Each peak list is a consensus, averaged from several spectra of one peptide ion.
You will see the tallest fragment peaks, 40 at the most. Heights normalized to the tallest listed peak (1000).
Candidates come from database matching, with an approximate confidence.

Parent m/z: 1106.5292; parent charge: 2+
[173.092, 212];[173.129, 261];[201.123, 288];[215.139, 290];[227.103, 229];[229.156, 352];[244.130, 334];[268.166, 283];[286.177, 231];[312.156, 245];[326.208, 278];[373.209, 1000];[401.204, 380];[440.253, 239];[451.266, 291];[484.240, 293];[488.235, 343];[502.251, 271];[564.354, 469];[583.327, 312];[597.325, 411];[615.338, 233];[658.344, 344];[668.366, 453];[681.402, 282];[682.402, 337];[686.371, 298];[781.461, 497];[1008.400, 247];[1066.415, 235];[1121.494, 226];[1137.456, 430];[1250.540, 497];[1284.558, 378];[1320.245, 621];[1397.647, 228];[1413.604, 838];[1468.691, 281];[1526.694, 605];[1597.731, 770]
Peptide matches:
- ATLDTLALYLAC[Glutathione]GIDPEK | confident
Calculated monoisotopic mass: 2211.0439 Da | Bonds covered: 13 of 17 | Order taken from the database: A1-T2, G13-I14, P16-K18
Peak annotations:
373.21 → y3
488.24 → y4
658.34 → y6
1066.42 → y7
1137.46 → y8
1250.54 → y9
1413.60 → y10
1526.69 → y11
1597.73 → y12
173.09 → b2
286.18 → b3
401.20 → b4
502.25 → b5
615.34 → b6
686.37 → b7
268.17 → b3-H2O
484.24 → b5-H2O
597.33 → b6-H2O
668.37 → b7-H2O
215.14 → int TL
227.10 → int PE

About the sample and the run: Sample species: Escherichia coli. The spectra were recorded with HCD fragmentation.